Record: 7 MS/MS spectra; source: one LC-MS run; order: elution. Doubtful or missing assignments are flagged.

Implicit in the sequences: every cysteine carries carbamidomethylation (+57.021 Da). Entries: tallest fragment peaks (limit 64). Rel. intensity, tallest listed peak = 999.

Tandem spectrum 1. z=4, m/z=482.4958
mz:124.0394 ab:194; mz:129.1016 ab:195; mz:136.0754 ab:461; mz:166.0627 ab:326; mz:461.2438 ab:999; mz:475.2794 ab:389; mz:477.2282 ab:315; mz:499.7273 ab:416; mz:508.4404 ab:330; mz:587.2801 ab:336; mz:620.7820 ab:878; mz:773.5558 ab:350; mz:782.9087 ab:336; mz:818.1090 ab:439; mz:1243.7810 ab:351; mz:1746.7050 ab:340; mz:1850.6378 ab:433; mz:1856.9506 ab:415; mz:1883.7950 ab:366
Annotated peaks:
- y4, 461.2438
- b11^2+, 620.7820
- Imm-Y, 136.0754
- b8^2+, 499.7273
ID: KM[+15.9949]EGHYVHAGNILGTQR [tentative]

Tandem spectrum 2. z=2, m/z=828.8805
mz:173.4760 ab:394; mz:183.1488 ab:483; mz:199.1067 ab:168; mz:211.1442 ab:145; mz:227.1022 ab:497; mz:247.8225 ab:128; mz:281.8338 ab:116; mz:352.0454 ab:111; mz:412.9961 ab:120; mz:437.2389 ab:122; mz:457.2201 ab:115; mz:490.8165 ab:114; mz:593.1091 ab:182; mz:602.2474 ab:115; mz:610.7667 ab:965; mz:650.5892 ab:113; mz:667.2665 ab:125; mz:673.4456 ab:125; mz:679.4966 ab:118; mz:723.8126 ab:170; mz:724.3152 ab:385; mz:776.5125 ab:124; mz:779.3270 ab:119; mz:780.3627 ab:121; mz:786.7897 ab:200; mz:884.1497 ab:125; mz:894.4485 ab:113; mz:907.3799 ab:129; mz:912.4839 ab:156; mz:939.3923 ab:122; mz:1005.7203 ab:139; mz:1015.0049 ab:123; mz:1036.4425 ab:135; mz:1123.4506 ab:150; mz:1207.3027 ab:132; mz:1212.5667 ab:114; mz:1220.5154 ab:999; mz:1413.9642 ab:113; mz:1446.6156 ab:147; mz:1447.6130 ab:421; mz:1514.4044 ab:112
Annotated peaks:
- y10, 1220.5154
- y10^2+, 610.7667
- int. PE, 227.1022
- a2, 183.1488
- y12^2+, 723.8126
- int. PE-28, 199.1067
- y9, 1123.4506
- y12, 1446.6156
- b2, 211.1442
- y8, 1036.4425
- y7, 907.3799
- b4, 437.2389
- y13^2+, 780.3627
- y6, 779.3270
- y10-17^2+, 602.2474
ID: PLPEPSEQDCESLR [confident]
Mods: only the fixed ones; Protein match: FLYWCH-type zinc finger-containing protein 1 (Flywch1, Q8CI03); Location: 2-15; Organism: Mus musculus; Residues the ladder does not order: P3-E4, D9-R14

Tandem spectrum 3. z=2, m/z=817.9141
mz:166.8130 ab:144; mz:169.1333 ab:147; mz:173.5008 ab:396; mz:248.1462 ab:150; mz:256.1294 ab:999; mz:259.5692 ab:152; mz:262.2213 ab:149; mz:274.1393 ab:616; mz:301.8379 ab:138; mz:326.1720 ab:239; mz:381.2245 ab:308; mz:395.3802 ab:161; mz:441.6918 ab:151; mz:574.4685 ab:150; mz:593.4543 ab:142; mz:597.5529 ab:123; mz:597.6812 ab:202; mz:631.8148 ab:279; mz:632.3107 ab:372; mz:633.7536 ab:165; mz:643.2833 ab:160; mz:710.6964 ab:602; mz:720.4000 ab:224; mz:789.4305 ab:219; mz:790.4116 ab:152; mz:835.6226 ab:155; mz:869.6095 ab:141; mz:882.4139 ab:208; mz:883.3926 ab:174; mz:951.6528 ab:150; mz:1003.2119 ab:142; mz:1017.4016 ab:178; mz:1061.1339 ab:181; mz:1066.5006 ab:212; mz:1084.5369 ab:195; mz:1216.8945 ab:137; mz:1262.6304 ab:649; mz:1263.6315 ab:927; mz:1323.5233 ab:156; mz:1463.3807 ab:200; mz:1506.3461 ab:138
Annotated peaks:
- b3-18, 256.1294
- y11 iso1, 1263.6315
- y11, 1262.6304
- b3, 274.1393
- y11^2+ iso1, 632.3107
- y3, 381.2245
- y11^2+, 631.8148
- int. PVE, 326.1720
- y6, 720.4000
- y9, 1066.5006
ID: SSVVPVEGCPELPHK [fairly confident]
Mods: only the fixed ones; Protein match: Alpha-aminoadipic semialdehyde synthase, mitochondrial (Aass, Q99K67); Location: 334-348; Organism: Mus musculus; Residues the ladder does not order: S1-V3, P5-V6, E7-C9, P10-L12, P13-K15

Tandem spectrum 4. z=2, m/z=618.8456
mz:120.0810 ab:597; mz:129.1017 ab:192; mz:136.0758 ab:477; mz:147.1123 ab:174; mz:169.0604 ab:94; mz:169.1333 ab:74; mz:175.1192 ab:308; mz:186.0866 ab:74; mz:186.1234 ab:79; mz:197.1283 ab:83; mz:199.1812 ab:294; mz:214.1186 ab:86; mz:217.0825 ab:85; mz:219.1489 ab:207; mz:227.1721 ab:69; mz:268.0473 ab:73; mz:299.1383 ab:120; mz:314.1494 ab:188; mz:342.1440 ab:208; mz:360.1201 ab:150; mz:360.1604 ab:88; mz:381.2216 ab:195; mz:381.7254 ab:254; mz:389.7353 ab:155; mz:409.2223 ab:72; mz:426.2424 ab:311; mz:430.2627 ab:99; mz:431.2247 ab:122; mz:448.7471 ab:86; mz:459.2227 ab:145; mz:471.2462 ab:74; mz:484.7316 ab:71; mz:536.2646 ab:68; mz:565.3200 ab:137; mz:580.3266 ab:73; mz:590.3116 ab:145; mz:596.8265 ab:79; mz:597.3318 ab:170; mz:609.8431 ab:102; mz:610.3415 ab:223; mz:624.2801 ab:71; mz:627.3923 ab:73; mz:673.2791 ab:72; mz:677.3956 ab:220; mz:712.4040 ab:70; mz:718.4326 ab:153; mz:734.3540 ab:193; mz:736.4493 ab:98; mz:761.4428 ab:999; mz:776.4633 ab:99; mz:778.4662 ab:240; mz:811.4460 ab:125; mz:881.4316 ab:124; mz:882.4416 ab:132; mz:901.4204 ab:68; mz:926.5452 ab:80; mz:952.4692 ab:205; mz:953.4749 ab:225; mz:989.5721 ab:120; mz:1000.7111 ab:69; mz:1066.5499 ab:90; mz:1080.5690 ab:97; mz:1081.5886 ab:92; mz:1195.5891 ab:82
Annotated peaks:
- y7-17, 761.4428
- Imm-F, 120.0810
- y4, 426.2424
- y1, 175.1192
- y7, 778.4662
- precursor-17^2+, 610.3415
- b3-18, 342.1440
- y7-17^2+, 381.2216
- y7^2+, 389.7353
- b4, 459.2227
- y5-17, 565.3200
- b7, 811.4460
- a4, 431.2247
- precursor-18^2+, 609.8431
- b3, 360.1604
- y4-17, 409.2223
ID: [-17.0265]-QTFVPVRPGPR [fairly confident]
Mods: cyclisation to pyroglutamate on the N-terminus; Protein match: Protein-glutamine gamma-glutamyltransferase K (Tgm1, Q9JLF6); Location: 753-763; Organism: Mus musculus; Residues the ladder does not order: Q1-F3, P5-R7, P8-P10

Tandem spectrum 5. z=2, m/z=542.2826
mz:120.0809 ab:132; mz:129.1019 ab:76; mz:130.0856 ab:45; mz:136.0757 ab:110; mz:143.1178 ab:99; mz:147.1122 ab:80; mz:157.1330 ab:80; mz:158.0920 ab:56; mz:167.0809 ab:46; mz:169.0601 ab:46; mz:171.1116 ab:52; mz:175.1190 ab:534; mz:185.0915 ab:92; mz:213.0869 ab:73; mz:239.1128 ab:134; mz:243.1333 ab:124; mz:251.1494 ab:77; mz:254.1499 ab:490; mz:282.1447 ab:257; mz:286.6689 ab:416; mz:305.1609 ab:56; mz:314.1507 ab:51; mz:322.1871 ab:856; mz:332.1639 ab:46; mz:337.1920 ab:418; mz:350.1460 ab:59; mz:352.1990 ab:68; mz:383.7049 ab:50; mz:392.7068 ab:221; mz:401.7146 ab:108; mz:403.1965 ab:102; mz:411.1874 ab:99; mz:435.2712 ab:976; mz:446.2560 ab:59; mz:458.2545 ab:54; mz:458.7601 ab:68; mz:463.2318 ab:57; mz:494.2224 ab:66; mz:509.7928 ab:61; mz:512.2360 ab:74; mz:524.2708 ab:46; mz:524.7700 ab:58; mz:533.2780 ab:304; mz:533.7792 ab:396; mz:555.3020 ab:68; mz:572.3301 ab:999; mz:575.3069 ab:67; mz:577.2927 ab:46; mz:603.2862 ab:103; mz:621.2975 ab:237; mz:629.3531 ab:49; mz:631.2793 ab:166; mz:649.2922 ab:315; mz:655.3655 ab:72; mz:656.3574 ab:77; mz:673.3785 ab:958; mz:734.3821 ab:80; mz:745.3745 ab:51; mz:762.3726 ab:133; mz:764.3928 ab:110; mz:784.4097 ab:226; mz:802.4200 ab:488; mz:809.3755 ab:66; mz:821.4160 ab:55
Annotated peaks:
- y4, 572.3301
- y3, 435.2712
- y5, 673.3785
- y2, 322.1871
- y1, 175.1190
- a3, 254.1499
- y6, 802.4200
- y5^2+, 337.1920
- y4^2+, 286.6689
- precursor-18^2+ iso1, 533.7792
- b6, 649.2922
- precursor-18^2+, 533.2780
- b3, 282.1447
- a6, 621.2975
- y6-18, 784.4097
- y6-18^2+, 392.7068
- b6-18, 631.2793
- int. TH, 239.1128
- b7, 762.3726
- Imm-F, 120.0809
- int. IE, 243.1333
- y6^2+, 401.7146
- int. GI-28, 143.1178
- b4, 411.1874
- a7, 734.3821
- y5-17, 656.3574
- int. HL, 251.1494
- b5, 512.2360
- y5-18, 655.3655
- int. THL, 352.1990
- y4-17, 555.3020
- b5-18, 494.2224
- y2-17, 305.1609
- y1-17, 158.0920
- y7^2+, 458.2545
- int. GI, 171.1116
- b2, 169.0601
ID: [-17.0265]-QGIETHLFR [confident]
Mods: cyclisation to pyroglutamate on the N-terminus; Protein match: Beta-1-syntrophin (Sntb1, Q99L88); Location: 405-413; Organism: Mus musculus; Residues the ladder does not order: Q1-G2

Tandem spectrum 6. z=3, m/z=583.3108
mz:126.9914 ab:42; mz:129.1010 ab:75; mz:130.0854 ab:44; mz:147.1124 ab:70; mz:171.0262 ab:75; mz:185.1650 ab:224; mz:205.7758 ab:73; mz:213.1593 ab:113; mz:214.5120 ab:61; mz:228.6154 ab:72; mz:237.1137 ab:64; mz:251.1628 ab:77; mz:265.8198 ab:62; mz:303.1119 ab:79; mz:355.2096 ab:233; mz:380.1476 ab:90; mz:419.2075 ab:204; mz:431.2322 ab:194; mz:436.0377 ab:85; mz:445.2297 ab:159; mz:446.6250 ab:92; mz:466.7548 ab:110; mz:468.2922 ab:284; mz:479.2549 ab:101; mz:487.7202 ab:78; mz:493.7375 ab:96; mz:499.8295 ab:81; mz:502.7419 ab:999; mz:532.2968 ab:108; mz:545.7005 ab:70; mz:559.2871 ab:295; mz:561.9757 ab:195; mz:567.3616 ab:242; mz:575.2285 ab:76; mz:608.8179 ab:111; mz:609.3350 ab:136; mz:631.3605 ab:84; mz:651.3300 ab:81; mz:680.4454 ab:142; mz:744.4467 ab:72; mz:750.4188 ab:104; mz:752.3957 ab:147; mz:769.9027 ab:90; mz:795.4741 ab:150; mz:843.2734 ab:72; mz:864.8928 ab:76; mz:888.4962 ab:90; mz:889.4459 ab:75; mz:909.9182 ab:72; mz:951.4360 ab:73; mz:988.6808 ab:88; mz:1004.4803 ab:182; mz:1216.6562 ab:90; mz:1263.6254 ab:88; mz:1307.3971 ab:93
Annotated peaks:
- b8^2+, 502.7419
- b9^2+, 559.2871
- y4-64, 468.2922
- y5-64, 567.3616
- y3-64, 355.2096
- y3, 419.2075
- precursor-64^3+, 561.9757
- b8, 1004.4803
- b7^2+, 445.2297
- y7-64, 795.4741
- b6, 752.3957
- y6-64, 680.4454
- b10^2+, 608.8179
- y4, 532.2968
- b8-18^2+, 493.7375
- y5, 631.3605
- b7, 889.4459
- y6, 744.4467
ID: [-17.0265]-QILEREHDLVLPM[+15.9949]R [fairly confident]
Mods: cyclisation to pyroglutamate on the N-terminus and oxidation on M13; Protein match: Fatty acid synthase (Fasn, P19096); Location: 2158-2171; Organism: Mus musculus; Residues the ladder does not order: Q1-E6, P12-R14

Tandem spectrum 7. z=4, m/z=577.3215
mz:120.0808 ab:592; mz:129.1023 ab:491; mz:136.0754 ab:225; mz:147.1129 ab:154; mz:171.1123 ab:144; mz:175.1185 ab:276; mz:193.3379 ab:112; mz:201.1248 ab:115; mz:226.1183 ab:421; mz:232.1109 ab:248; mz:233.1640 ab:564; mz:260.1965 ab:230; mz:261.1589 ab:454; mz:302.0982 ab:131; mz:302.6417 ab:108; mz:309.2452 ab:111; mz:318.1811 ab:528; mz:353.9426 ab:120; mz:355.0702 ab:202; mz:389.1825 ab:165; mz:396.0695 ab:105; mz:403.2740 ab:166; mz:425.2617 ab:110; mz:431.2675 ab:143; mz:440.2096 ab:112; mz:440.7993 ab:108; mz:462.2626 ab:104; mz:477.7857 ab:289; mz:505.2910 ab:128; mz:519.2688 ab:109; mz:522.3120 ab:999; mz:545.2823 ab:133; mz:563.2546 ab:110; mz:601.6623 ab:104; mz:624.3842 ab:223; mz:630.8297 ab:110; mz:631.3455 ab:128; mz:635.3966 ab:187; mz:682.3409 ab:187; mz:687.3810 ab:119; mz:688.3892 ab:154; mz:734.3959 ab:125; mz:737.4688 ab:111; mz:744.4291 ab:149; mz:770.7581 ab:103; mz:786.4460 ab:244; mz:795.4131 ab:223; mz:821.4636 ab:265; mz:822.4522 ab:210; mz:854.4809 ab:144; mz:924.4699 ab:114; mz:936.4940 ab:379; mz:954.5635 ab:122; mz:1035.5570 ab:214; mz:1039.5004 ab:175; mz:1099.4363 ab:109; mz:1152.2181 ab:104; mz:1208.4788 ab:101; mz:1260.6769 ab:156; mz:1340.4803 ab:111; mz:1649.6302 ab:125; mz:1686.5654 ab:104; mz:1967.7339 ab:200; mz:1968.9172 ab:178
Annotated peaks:
- y4, 522.3120
- Imm-F, 120.0808
- a2, 233.1640
- int. FVA, 318.1811
- b2, 261.1589
- y8, 936.4940
- y1, 175.1185
- y7, 821.4636
- Imm-Y, 136.0754
- y9, 1035.5570
- y5, 635.3966
- int. PYQ, 389.1825
- y11, 1260.6769
- b4, 431.2675
- int. DGE, 302.0982
- y4-17, 505.2910
- b13-18^2+, 734.3959
- b7-18, 737.4688
- y3, 425.2617
- y11^2+, 630.8297
ID: LFVAVKPYQPQVDGEIPLHR [confident]
Mods: none; Protein match: SH3 and multiple ankyrin repeat domains protein 2 (Shank2, Q80Z38); Location: 151-170; Organism: Mus musculus; Residues the ladder does not order: L1-F2, V3-A4, V5-Q9, P10-Q11, G14-E15, L18-H19

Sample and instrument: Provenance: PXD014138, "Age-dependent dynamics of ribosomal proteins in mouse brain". Derived from Mus musculus. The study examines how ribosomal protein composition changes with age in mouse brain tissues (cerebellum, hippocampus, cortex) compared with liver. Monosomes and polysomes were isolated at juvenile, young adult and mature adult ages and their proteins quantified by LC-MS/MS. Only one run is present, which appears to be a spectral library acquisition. Sample details: strain: CD-1 IGS. The digesting enzyme was trypsin. Data acquired on Orbitrap Fusion.